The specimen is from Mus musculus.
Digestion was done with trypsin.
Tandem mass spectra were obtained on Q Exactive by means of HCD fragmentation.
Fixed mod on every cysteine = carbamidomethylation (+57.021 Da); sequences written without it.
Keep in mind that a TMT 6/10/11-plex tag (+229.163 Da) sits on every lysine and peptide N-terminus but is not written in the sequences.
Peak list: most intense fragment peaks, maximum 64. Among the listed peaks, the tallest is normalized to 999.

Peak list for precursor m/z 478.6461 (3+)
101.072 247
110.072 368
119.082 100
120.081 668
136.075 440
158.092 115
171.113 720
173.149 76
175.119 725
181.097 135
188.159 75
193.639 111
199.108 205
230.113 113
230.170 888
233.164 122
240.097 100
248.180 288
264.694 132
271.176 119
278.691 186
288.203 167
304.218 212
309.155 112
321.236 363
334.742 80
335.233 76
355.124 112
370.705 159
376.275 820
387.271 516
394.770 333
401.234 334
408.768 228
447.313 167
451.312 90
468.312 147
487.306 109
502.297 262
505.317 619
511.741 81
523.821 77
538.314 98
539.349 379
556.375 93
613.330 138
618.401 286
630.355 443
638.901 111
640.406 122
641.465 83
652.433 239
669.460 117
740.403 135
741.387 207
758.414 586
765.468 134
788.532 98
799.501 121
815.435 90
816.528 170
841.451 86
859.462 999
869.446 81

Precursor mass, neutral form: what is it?
The m/z less the proton mass (1.00728), all multiplied by 3, is 1432.916 Da.

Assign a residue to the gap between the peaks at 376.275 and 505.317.
Here the gap is 129.042, a match for glutamate (E) with its residue mass of 129.043.

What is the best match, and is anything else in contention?
1. RVAIFIEK [99%]

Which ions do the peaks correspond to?
376.275 y1 | 505.317 y2 | 618.401 y3 | 765.468 y4 | 193.639 b1++ | 556.375 b3 | 278.691 b3++ | 669.460 b4 | 335.233 b4++ | 816.528 b5 | 408.768 b5++ | 487.306 y2-H2O | 468.312 b2-NH3 | 539.349 b3-NH3 | 652.433 b4-NH3 | 799.501 b5-NH3 | 641.465 a4 | 788.532 a5 | 120.081 F immonium | 230.170 tag ion